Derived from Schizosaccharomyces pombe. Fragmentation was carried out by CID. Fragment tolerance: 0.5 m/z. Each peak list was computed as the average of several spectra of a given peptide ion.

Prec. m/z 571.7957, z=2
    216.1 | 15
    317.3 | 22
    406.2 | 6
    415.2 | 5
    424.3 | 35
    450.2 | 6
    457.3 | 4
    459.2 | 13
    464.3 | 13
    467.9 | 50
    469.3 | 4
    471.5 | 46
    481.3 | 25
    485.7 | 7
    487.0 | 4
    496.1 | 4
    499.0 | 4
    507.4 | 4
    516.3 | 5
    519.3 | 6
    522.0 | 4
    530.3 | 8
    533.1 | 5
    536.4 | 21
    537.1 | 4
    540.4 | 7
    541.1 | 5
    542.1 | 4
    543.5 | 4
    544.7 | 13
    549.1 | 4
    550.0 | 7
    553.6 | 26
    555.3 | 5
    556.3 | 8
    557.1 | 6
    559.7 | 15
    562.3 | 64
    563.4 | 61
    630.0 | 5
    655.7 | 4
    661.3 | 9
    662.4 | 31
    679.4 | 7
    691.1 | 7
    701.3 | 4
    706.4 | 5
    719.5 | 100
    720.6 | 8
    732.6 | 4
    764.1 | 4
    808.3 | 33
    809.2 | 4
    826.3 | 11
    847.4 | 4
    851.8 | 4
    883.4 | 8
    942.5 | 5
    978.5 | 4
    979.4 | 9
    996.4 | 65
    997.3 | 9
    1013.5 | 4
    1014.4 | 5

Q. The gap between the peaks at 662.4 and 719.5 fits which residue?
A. Observed 57.1, residue mass 57.0, matched to glycine (G).

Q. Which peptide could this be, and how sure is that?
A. Q[Gln->pyro-Glu]PSQGPTFGIK, probability 99%

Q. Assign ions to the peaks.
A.
y3: 317.3
y4: 464.3
y6: 662.4
y7: 719.5
y8: 847.4
y9 2+: 467.9
b4: 424.3
b5: 481.3
b7: 679.4
b8: 826.3
b9: 883.4
b10: 996.4
y10-H2O: 1013.5
b4-H2O: 406.2
b7-H2O: 661.3
b8-H2O: 808.3
b10-H2O: 978.5
b10-NH3: 979.4
precursor-H2O 2+: 562.3
y7 M+1: 720.6
b8-H2O M+1: 809.2
b10 M+1: 997.3

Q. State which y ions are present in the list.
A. y3, y4, y6, y7, y8 and y9.

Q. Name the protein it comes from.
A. C-1-tetrahydrofolate synthase, cytoplasmic (SPBC839.16, Q8WZJ7), residues 404 to 414.